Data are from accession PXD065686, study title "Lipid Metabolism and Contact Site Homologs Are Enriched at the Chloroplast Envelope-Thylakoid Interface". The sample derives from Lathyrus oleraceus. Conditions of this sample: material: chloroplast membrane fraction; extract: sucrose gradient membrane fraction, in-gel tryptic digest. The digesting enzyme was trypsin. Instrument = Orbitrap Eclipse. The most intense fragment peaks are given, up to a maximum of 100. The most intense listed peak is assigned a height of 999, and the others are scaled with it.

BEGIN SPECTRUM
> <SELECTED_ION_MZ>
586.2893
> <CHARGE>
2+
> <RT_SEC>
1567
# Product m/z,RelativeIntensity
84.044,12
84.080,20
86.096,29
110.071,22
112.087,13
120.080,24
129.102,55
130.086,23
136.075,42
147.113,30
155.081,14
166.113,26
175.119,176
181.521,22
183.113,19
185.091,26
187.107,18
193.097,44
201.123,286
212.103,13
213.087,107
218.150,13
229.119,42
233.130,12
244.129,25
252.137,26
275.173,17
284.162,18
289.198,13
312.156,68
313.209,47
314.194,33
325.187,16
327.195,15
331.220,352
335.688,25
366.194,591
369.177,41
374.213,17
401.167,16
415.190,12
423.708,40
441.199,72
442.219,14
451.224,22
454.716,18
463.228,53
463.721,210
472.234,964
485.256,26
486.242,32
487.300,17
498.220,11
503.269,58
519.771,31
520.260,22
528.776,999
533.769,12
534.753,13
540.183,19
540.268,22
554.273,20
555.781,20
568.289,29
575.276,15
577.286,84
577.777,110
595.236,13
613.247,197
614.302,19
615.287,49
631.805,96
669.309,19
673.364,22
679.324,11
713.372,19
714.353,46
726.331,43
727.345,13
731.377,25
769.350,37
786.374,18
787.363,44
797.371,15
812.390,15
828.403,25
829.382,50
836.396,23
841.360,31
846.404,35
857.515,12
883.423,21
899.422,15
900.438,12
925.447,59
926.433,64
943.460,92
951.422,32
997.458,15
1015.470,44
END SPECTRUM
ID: DLPDVEGDRR
Estimated probability: 0.99
Also possible: none in contention
Calculated monoisotopic mass: 1170.5629 Da
Precursor mass error: +1.0 ppm
Explained intensity: 81%
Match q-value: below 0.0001
Protein: Homogentisate phytyltransferase 2 (KIW84_062457, A0A9D4W552)
Species: Pisum sativum
Observed mass: 1170.564 Da
Fragment ions: {"175.12": "y1", "331.22": "y2", "503.27": "y4", "731.38": "y6", "366.19": "y6++", "846.40": "y7", "423.71": "y7++", "943.46": "y8", "472.23": "y8++", "528.78": "y9++", "229.12": "b2", "441.20": "b4", "540.27": "b5", "669.31": "b6", "726.33": "b7", "841.36": "b8", "997.46": "b9", "313.21": "y2-H2O", "314.19": "y2-NH3", "485.26": "y4-H2O", "486.24": "y4-NH3", "614.30": "y5-H2O", "615.29": "y5-NH3", "713.37": "y6-H2O", "714.35": "y6-NH3", "828.40": "y7-H2O", "829.38": "y7-NH3", "415.19": "y7-NH3++", "925.45": "y8-H2O", "926.43": "y8-NH3", "463.23": "y8-H2O++", "463.72": "y8-NH3++", "519.77": "y9-H2O++", "520.26": "y9-NH3++", "201.12": "a2", "577.29": "precursor-H2O++", "577.78": "precursor-NH3++", "185.09": "int(PD-CO)", "213.09": "int(PD)", "312.16": "int(PDV)", "401.17": "int(DVEG)", "498.22": "int(PDVEG)", "613.25": "int(PDVEGD)", "84.04": "imm(E-H2O)", "86.10": "imm(L/I)", "112.09": "imm(R-NH3)"}